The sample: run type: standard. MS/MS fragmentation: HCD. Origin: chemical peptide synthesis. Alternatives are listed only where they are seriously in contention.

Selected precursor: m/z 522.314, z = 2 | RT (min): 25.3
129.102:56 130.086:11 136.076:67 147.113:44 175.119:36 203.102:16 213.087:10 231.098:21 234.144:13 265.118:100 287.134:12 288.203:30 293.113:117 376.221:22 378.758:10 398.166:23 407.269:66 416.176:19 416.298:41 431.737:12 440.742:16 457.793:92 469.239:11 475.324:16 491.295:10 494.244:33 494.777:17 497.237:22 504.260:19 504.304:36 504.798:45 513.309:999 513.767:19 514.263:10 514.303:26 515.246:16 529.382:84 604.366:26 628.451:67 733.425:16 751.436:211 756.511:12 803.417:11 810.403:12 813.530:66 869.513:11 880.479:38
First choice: ETGQVLKLR (confidence 0.99)
Theoretical neutral mass: 1042.6135 Da
Matched intensity: 62%
Cleavages seen: 8 of 8
Observed mass: 1042.613 Da
Residues whose order the peaks leave open: none
Labelled peaks:
| m/z | ion |
|---|---|
| 175.12 | y1 |
| 288.20 | y2 |
| 416.30 | y3 |
| 529.38 | y4 |
| 628.45 | y5 |
| 756.51 | y6 |
| 378.76 | y6^2 |
| 813.53 | y7 |
| 407.27 | y7^2 |
| 457.79 | y8^2 |
| 231.10 | b2 |
| 416.18 | b4 |
| 515.25 | b5 |
| 869.51 | b8 |
| 213.09 | b2-18 |
| 398.17 | b4-18 |
| 497.24 | b5-18 |
| 203.10 | a2 |
| 513.31 | precursor-18^2 |
| 287.13 | internal TGQ |